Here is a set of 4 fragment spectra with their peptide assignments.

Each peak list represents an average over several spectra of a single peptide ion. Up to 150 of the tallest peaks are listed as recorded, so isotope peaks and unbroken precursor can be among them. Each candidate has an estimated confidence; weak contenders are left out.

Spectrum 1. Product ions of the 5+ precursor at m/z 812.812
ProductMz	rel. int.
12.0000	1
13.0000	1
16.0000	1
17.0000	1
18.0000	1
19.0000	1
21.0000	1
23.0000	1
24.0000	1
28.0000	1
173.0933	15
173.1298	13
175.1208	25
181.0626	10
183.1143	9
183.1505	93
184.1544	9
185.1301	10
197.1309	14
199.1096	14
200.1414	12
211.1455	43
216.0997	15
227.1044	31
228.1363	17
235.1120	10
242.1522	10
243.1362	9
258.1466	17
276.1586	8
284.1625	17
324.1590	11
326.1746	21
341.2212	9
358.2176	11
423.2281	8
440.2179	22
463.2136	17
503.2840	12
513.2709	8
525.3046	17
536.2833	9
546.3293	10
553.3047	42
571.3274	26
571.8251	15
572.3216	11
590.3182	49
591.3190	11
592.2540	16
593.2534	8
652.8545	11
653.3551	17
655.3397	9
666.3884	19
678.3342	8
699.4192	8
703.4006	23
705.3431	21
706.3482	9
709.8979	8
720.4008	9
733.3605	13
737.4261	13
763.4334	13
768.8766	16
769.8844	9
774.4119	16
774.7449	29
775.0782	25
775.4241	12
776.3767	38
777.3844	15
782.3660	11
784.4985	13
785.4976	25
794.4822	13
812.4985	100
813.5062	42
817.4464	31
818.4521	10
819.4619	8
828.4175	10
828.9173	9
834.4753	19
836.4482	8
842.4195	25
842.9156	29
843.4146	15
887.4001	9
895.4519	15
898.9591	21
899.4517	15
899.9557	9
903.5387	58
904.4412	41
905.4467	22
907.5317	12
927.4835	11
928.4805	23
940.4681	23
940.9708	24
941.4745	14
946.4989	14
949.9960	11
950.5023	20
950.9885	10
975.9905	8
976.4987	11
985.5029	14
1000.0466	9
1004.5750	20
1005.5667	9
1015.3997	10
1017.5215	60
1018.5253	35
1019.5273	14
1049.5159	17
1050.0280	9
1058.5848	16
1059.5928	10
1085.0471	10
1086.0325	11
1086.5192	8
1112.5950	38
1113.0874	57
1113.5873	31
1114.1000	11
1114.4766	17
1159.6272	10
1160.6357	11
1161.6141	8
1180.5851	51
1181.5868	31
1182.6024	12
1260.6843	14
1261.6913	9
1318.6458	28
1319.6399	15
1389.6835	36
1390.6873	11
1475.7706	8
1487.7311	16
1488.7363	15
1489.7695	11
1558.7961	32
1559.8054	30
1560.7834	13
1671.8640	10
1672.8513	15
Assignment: LSAC[Carbamidomethyl]HNVLFTGHQAFLTAEALTSISQ[Deamidated]TTLQN[Deamidated]LSNLEK - 0.85
Matched peaks: a2 (173.13), b2-H2O (183.11), y4-H2O^2+ (243.14), y2-H2O (258.15), y2 (276.16), y4 (503.28), y5 (590.32), y5 13C (591.32), y6 (703.40), b13^2+ (733.36), b14^2+ (768.88), b7 (782.37), b15^2+ (842.42), b15^2+ 13C (842.92), b15^2+ 13C2 (843.41), b8 (895.45), b16^2+ (898.96), b16^2+ 13C (899.45), b16^2+ 13C2 (899.96), y8-H2O (928.48), b17-H2O^2+ (940.47), b17-H2O^2+ 13C (940.97), b17-H2O^2+ 13C2 (941.47), y8 (946.50), b18-H2O^2+ (975.99), b18-H2O^2+ 13C (976.50), b19^2+ (1049.52), b19^2+ 13C (1050.03), b20^2+ (1085.05), y10 (1160.64)

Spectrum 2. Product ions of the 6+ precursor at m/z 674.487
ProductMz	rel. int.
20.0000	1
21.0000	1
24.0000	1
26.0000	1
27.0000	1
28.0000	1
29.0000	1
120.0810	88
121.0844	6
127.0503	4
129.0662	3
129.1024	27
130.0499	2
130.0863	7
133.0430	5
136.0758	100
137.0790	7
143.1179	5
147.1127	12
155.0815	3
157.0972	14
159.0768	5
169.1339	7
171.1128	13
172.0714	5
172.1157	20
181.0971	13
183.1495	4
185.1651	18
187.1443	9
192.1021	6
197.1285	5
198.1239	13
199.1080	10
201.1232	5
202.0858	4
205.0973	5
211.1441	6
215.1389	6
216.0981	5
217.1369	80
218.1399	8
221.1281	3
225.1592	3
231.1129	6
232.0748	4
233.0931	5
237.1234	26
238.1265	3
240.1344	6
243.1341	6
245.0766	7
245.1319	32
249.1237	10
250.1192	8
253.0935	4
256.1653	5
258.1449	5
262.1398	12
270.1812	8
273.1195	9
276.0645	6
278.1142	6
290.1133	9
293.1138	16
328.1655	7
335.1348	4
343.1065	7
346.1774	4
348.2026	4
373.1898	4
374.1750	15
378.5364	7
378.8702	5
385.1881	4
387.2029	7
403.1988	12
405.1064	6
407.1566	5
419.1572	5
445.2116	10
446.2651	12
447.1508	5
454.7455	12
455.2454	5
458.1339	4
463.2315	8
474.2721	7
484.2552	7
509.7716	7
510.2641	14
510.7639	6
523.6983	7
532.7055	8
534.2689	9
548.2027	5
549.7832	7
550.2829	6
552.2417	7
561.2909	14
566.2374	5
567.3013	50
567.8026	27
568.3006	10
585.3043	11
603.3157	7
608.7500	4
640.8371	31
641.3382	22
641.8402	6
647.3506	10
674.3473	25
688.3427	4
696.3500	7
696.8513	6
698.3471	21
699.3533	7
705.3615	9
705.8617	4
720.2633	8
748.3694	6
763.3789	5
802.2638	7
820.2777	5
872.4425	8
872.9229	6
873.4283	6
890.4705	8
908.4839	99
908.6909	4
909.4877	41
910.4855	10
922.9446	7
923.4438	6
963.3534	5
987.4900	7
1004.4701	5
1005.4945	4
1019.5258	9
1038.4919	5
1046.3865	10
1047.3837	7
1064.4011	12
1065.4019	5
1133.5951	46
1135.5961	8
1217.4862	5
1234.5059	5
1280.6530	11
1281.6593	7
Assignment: MIEAC[Carbamidomethyl]DENTIGVVPTFGVTYTGNYEFPQPLHDALDK - 0.99
Matched peaks: F immonium (120.08), F immonium 13C (121.08), y1-H2O (129.10), y1-NH3 (130.09), C(cam) immonium (133.04), Y immonium (136.08), Y immonium 13C (137.08), internal IG-CO (143.12), y1 (147.11), internal GV (157.10), internal TG (159.08), internal VP-CO (169.13), internal IG (171.11), internal GN (172.07), internal PT-H2O (181.10), internal PL-CO (183.15), internal TI-CO (187.14), internal VP (197.13), internal PT (199.11), internal VT (201.12), internal FG (205.10), internal PL (211.14), internal TI (215.14), internal NT (216.10), a2 (217.14), a2 13C (218.14), internal TF-CO (221.13), internal TF-H2O (231.11), internal AC[Carbamidomethyl] (232.07), internal GVT-H2O (240.13), internal IE (243.13), internal DE (245.08), b2 (245.13), internal TF (249.12), internal NY-CO (250.12), internal HD (253.09), internal GVV (256.17), internal GVT (258.14), y2 (262.14), internal IGV (270.18), internal TGN (273.12), internal C[Carbamidomethyl]D (276.06), internal NY (278.11), internal YE (293.11), internal PTF-H2O (328.17), internal GNY (335.13), internal PTF (346.18), internal PLH (348.20), internal FPQ (373.19), b3 (374.18), y10^3+ (378.54), y10^3+ 13C (378.87), internal PTFG (403.20), internal C[Carbamidomethyl]DE (405.11), internal NYE (407.16), b4 (445.21), y4 (446.27), y8^2+ (454.75), y8^2+ 13C (455.25), internal PLHD (463.23), y9-H2O^2+ (509.77), y9-NH3^2+ (510.26), y9-NH3^2+ 13C (510.76), internal PLHDA (534.27), y5 (561.29), y10^2+ (567.30), y10^2+ 13C (567.80), y10^2+ 13C2 (568.30), internal PTFGVT (603.32), y11^2+ (640.84), y11^2+ 13C (641.34), y11^2+ 13C2 (641.84), internal PLHDAL (647.35), internal PQPLHD (688.34), y12-H2O^2+ (696.35), y12-H2O^2+ 13C (696.85), y6 (698.35), y6 13C (699.35), y12^2+ (705.36), y12^2+ 13C (705.86), b6 (720.26), y8-H2O (890.47), y8 (908.48), y8 13C (909.49), y8 13C2 (910.49), y16^2+ (922.94), y16^2+ 13C (923.44), b8 (963.35), y17^2+ (1004.47), b9-H2O (1046.39), b9-H2O 13C (1047.38), b9 (1064.40), b9 13C (1065.40), y10 (1133.60), b11-NH3 (1217.49), b11 (1234.51), y11 (1280.65), y11 13C (1281.66)

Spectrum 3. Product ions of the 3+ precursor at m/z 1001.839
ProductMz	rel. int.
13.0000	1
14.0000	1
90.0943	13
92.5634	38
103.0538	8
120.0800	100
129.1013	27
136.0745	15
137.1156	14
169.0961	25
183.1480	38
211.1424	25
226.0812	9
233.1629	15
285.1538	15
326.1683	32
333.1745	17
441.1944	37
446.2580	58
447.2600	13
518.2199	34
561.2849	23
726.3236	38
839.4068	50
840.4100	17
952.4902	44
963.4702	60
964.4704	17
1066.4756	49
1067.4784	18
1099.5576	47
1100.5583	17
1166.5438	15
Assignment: LPLDDN[Deamidated]GILFIENVGNLVCPASFDLGEK - 0.90
Matched peaks: F immonium (120.08), y1-H2O (129.10), internal PA (169.10), a2 (183.15), b2 (211.14), internal GNL (285.15), internal PLD (326.17), y3 (333.17), internal PLDD (441.19), y4 (446.26), y4 13C (447.26), internal PASFD (518.22), y5 (561.28), b7 (726.32), b8 (839.41), b8 13C (840.41), b9 (952.49), y9 (963.47), y9 13C (964.47), y10 (1066.48), y10 13C (1067.48), b10 (1099.56), b10 13C (1100.56)

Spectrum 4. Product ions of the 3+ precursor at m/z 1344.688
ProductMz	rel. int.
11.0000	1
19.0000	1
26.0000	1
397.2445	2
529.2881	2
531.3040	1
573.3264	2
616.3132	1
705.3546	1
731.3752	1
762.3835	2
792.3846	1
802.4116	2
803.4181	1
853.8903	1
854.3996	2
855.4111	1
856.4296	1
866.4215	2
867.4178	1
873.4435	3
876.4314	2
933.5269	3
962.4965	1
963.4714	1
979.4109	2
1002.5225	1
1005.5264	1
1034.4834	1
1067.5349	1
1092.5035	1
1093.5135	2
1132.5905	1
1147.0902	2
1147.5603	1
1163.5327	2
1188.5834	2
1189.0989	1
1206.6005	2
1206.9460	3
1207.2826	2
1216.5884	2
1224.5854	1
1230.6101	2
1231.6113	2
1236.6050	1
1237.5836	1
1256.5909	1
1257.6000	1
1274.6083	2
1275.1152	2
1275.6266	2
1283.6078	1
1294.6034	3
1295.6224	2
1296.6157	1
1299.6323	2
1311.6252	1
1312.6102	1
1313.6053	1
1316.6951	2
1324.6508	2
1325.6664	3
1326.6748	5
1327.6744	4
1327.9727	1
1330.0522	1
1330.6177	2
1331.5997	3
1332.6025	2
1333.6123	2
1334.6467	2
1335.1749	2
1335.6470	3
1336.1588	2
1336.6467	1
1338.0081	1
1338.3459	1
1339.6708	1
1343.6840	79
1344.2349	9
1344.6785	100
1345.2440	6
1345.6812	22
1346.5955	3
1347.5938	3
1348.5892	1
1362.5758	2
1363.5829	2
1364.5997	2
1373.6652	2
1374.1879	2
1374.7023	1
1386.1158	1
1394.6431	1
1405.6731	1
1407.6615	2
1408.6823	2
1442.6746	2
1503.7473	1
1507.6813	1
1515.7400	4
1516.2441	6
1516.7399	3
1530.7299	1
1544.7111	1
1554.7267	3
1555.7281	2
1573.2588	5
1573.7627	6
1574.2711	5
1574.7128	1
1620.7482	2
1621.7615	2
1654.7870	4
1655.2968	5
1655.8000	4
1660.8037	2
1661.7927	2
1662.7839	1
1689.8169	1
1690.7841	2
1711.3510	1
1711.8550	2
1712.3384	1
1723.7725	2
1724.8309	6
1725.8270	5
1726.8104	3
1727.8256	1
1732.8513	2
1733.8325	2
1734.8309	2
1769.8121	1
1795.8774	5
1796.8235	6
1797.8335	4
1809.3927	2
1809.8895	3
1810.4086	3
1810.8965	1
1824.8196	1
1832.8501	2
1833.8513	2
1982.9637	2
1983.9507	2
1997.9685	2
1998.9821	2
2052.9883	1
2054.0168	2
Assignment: LLTSPVLYN[Deamidated]GNLVVGDSEGYLHWINVEDGRFVAQQK - 0.90
Matched peaks: b4-H2O (397.24), y5 (573.33), y8 (933.53), b9 (1002.52), y20^2+ (1188.58), y20^2+ 13C (1189.10), y21-NH3^2+ (1237.58), b23-NH3^2+ (1256.59), y22^2+ (1274.61), y22^2+ 13C (1275.12), y22^2+ 13C2 (1275.63), parent^3+ (1344.68), y24^2+ (1373.67), y24^2+ 13C (1374.19), y24^2+ 13C2 (1374.70), y13 (1503.75), y27^2+ (1515.74), y27^2+ 13C (1516.24), y27^2+ 13C2 (1516.74), y28^2+ (1573.26), y28^2+ 13C (1573.76), y28^2+ 13C2 (1574.27), y29^2+ (1654.79), y29^2+ 13C (1655.30), y29^2+ 13C2 (1655.80), y14 (1689.82), y30^2+ (1711.35), y30^2+ 13C (1711.86), y30^2+ 13C2 (1712.34), y32^2+ (1809.39), y32^2+ 13C (1809.89), y32^2+ 13C2 (1810.41), y32^2+ 13C3 (1810.90)

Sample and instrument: Sample from Escherichia coli. Fragmented using HCD.